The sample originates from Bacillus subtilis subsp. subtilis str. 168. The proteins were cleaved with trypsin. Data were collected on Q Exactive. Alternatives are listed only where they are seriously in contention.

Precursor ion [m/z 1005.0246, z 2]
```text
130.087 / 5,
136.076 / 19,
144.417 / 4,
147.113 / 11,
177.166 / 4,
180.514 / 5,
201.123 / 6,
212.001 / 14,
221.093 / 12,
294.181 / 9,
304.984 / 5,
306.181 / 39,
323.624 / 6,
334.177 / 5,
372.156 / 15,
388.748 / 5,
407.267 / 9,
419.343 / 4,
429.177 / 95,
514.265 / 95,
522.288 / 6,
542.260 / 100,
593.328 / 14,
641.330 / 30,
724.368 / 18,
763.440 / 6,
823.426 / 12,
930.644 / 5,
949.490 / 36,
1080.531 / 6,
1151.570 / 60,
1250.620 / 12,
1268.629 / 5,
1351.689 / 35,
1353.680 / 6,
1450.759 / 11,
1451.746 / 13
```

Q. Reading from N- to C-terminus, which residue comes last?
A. Lysine, symbol K.

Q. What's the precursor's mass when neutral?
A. Taking the proton mass 1.00728 off the m/z and then multiplying by 2 gives 2008.035 Da.

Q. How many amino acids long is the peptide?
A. Number of residues: 19.

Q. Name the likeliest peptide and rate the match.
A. QPYGIVTVAMGEGIADLFK
Probability: 99%

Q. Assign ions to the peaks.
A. 130.087 (y1-NH3) | 136.076 (imm(Y)) | 147.113 (y1) | 201.123 (int. VT) | 221.093 (int. YG) | 294.181 (y2) | 334.177 (int. YGI) | 372.156 (b3-NH3) | 407.267 (y3) | 429.177 (b4-NH3) | 522.288 (y4) | 542.260 (b5-NH3) | 593.328 (y5) | 641.330 (b6-NH3) | 763.440 (y7) | 949.490 (y9) | 1080.531 (y10) | 1151.570 (y11) | 1250.620 (y12) | 1351.689 (y13) | 1450.759 (y14)

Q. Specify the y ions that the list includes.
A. y1, y2, y3, y4, y5, y7, y9, y10, y11, y12, y13 and y14.

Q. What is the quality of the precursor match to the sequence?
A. The calculated m/z is 1005.0243, so the error is +0.3 ppm.

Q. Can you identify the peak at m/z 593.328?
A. m/z 593.328 is identified as y5, representing the last 5 residues (ADLFK), charge 1+.